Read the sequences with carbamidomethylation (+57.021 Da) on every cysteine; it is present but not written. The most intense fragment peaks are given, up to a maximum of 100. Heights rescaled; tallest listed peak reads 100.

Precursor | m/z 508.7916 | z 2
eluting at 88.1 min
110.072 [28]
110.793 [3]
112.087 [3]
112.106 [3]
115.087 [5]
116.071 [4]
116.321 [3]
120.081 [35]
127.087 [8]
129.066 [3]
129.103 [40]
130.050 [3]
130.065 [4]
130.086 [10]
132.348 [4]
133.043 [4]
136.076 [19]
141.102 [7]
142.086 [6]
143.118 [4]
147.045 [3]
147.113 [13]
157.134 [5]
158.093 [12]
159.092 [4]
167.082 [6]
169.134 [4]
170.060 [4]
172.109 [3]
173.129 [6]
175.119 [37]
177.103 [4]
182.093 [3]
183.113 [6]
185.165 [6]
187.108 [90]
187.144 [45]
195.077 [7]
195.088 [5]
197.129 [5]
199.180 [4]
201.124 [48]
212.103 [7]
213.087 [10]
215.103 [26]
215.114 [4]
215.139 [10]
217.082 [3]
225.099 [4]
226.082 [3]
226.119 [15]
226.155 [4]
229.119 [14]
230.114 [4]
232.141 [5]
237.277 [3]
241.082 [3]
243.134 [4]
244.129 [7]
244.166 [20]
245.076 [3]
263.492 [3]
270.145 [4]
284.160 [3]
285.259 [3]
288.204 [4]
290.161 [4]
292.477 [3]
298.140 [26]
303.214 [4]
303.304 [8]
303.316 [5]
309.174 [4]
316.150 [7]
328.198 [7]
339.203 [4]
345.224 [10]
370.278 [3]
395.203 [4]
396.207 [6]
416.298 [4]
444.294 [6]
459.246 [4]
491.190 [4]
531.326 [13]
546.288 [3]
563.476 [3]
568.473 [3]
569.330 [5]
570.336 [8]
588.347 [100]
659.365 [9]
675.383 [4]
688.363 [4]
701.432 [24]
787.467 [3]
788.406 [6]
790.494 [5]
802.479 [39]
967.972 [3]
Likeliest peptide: DVTLGSVLGR
Match probability: 99%
Matched intensity: 55%; Backbone bonds with an ion: 8 of 9; Observed mass: 1015.569 Da
Explained peaks: [(588.35, "y6"), (187.11, "a2"), (201.12, "internal VT"), (187.14, "internal TL-CO"), (802.48, "y8"), (175.12, "y1"), (215.10, "b2"), (298.14, "b3-H2O"), (701.43, "y7"), (226.12, "internal GSV-H2O"), (531.33, "y5"), (158.09, "y1-NH3"), (345.22, "y3"), (215.14, "internal TL"), (570.34, "y6-H2O"), (316.15, "b3"), (328.20, "y3-NH3"), (244.13, "internal GSV"), (444.29, "y4"), (183.11, "internal VT-H2O"), (173.13, "internal VT-CO"), (232.14, "y2"), (197.13, "internal TL-H2O"), (215.11, "y2-NH3"), (112.09, "R-NH3 immonium")]

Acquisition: Species sampled: Mus musculus. Conditions of this sample: strain: C57BL/6J; material: isolated lung alveolar type 2 cells; genotype: wild type (WT/CreERT). Proteins were subjected to digestion with trypsin. Fragmentation: HCD; instrument: Q Exactive HF.